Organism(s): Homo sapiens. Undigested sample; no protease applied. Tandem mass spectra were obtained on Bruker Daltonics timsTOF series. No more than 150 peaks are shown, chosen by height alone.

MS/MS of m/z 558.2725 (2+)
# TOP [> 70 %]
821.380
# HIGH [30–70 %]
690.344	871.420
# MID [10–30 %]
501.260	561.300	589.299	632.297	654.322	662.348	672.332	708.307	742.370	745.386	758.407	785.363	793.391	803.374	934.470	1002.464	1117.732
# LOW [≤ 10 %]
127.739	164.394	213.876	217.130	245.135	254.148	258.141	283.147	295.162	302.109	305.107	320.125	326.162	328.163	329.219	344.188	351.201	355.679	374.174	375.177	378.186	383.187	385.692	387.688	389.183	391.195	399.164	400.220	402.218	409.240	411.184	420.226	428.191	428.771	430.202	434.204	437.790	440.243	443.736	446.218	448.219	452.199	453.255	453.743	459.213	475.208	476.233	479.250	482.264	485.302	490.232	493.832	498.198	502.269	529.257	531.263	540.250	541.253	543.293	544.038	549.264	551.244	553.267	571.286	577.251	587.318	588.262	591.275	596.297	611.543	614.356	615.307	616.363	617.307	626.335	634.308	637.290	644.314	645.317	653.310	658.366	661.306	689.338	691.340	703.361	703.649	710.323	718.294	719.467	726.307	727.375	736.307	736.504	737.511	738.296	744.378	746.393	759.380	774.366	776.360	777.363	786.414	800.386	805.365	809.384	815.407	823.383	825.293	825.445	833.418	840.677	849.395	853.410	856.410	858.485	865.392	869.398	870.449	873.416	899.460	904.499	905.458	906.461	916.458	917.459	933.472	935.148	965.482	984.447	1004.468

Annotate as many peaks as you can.
295.162 → y2
742.370 → y6
871.420 → y7
1002.464 → y8
245.135 → b2
374.174 → b3
589.299 → b5
690.344 → b6
821.380 → b7
934.470 → b8
853.410 → y7-H2O
984.447 → y8-H2O
571.286 → b5-H2O
672.332 → b6-H2O
803.374 → b7-H2O
916.458 → b8-H2O
917.459 → b8-NH3
459.213 → b8-NH3++
217.130 → a2
561.300 → a5
662.348 → a6
793.391 → a7
549.264 → prec-H2O++
258.141 → EK internal
320.125 → STM internal
389.183 → MEK internal
446.218 → EKST internal
448.219 → KSTM internal
691.340 → b6 M+1

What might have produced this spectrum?
IMEKSTMLY, 0.99

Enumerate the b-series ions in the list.
b2, b3, b5, b6, b7 and b8.

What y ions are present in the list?
y2, y6, y7 and y8.

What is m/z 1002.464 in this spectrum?
m/z 1002.464, ion y8, the last 8 residues (MEKSTMLY), charge 1+.

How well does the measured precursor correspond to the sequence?
The deviation from the calculated m/z of 558.2774 is -8.8 ppm.